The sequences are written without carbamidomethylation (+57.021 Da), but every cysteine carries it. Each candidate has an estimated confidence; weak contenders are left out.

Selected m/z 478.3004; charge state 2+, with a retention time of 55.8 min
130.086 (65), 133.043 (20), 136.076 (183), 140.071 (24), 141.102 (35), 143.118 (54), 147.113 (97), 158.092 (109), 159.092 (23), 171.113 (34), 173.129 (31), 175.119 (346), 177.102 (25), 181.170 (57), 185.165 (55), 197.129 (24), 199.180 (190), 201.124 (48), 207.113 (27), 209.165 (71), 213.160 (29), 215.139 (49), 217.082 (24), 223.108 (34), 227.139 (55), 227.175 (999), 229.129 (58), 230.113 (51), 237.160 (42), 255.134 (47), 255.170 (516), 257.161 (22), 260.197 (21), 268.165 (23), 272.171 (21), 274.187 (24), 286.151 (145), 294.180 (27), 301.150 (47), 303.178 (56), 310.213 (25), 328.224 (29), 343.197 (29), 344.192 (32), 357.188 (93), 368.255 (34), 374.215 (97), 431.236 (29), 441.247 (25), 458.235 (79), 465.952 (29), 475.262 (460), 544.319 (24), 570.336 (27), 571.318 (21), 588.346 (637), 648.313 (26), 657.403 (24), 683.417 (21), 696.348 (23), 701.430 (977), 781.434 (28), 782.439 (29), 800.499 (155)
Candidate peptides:
1) [Acetyl]-LVIITAGAR (confidence 0.99)
PTMs: acetylation on the N-terminus; Error: +0.0 ppm; Explained intensity: 77%; Bonds covered: 7 of 8; Residues whose order the peaks leave open: G7-A8
Annotation: 158.09 (y1-NH3+), 175.12 (y1+), 185.17 (internal VI-CO), 197.13 (internal IT-H2O), 213.16 (internal VI), 215.14 (internal IT), 227.18 (a2+), 229.13 (y2-NH3+), 230.11 (internal TAG), 237.16 (b2-H2O+), 255.17 (b2+), 286.15 (y3-NH3+), 301.15 (internal TAGA), 303.18 (y3+), 310.21 (internal IIT-H2O), 328.22 (internal IIT), 343.20 (internal ITAG), 357.19 (y4-NH3+), 368.26 (b3+), 374.22 (y4+), 458.24 (y5-NH3+), 475.26 (y5+), 570.34 (y6-H2O+), 571.32 (y6-NH3+), 588.35 (y6+), 683.42 (y7-H2O+), 701.43 (y7+), 800.50 (y8+)

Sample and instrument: This one is from Homo sapiens. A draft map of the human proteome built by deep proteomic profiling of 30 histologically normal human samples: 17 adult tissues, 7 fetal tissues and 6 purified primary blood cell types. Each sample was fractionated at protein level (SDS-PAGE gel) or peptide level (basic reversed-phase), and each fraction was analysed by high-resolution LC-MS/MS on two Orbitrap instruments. Experimental condition: clinical group: histologically normal; time: fetal; material: heart; extract: SDS-PAGE gel protein fractionation; method: gel fractionation, LTQ Orbitrap Velos; fraction: 19. Dissociation method: HCD.